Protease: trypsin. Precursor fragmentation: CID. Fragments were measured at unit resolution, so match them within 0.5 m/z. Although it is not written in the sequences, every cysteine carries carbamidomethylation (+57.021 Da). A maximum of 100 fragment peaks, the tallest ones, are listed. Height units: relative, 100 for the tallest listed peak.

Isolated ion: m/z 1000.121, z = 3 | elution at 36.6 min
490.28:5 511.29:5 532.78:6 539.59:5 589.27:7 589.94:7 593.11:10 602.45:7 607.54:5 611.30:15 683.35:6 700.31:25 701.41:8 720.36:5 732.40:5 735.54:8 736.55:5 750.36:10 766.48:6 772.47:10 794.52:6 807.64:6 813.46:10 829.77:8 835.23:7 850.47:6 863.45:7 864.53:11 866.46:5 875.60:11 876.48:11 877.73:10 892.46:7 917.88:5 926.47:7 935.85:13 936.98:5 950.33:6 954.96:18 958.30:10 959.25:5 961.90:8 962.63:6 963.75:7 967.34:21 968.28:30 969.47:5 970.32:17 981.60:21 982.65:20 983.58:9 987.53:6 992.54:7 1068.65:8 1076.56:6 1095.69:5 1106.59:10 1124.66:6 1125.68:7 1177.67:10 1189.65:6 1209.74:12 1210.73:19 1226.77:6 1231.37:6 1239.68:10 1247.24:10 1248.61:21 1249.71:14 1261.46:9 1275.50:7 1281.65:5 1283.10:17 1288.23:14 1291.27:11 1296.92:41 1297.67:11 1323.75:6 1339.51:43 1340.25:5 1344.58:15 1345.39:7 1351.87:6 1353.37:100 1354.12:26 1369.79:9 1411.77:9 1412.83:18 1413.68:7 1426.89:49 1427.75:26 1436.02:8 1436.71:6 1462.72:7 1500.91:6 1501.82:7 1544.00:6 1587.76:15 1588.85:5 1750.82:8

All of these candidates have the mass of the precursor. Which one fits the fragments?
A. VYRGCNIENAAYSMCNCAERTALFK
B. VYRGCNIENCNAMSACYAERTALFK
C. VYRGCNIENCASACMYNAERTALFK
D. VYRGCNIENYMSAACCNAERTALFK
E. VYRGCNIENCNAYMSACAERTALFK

Candidate A. The b and y ions that match come to 26 for A, 16 for B, 15 for C, 18 for D and 17 for E.

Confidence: 0.99
Ion assignments: y(6) at 735.54; y(7) at 864.53; y(8) at 935.85; y(9) at 1095.69; y(10) at 1209.74; y(11) at 1369.79; y(12) at 1500.91; y(13) at 1587.76; y(13)²⁺ at 794.52; y(14) at 1750.82; y(24)³⁺ at 967.34; b(7) at 863.45; b(8) at 992.54; b(9) at 1106.59; b(10) at 1177.67; b(11) at 1248.61; b(12) at 1411.77; b(20)²⁺ at 1210.73; b(21)²⁺ at 1261.46; b(22)²⁺ at 1296.92; b(23)²⁺ at 1353.37; b(24)²⁺ at 1426.89; b(6)-H2O at 732.40; y(8) M+1 at 936.98; b(11) M+1 at 1249.71; y(12) M+1 at 1501.82; y(13) M+1 at 1588.85